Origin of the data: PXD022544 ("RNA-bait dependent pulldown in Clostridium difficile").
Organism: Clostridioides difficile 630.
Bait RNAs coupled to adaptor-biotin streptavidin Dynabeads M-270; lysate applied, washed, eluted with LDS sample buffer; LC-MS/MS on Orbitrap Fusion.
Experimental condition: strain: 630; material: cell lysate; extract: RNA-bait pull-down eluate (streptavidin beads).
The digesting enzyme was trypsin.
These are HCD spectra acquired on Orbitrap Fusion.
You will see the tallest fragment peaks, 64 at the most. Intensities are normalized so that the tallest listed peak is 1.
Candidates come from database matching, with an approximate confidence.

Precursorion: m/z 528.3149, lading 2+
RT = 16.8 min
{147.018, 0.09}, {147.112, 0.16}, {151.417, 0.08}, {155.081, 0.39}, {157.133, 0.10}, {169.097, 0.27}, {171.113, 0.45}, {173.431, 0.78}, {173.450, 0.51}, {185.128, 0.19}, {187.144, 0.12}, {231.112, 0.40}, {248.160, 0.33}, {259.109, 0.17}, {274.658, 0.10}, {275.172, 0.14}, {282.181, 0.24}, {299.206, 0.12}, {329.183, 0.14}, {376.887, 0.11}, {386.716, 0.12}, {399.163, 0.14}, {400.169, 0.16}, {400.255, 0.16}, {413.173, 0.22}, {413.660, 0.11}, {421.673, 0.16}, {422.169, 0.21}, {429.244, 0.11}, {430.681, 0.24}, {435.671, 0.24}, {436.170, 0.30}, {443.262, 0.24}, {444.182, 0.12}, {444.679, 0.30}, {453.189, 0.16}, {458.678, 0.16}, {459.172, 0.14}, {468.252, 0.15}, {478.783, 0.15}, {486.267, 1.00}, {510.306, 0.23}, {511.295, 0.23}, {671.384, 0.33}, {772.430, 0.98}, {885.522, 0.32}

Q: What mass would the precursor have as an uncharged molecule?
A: 1054.615 Da, from (m/z − 1.00728) × 2.

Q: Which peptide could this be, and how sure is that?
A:
1. VAITGKPNAGK (99%)

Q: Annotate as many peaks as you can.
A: 147.112 = y1; 171.113 = b2; 275.172 = y3; 386.716 = y8++; 400.255 = int. ITGK; 443.262 = y9++; 478.783 = y10++; 486.267 = y5; 671.384 = y7; 772.430 = y8; 885.522 = y9

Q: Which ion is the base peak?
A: The ion y5 accounts for m/z 486.267: the last 5 residues (PNAGK), charge 1+.

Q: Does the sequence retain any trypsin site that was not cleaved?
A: Missed cleavages: none.

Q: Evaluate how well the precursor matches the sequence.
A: The deviation from the calculated m/z of 528.3140 is +1.7 ppm.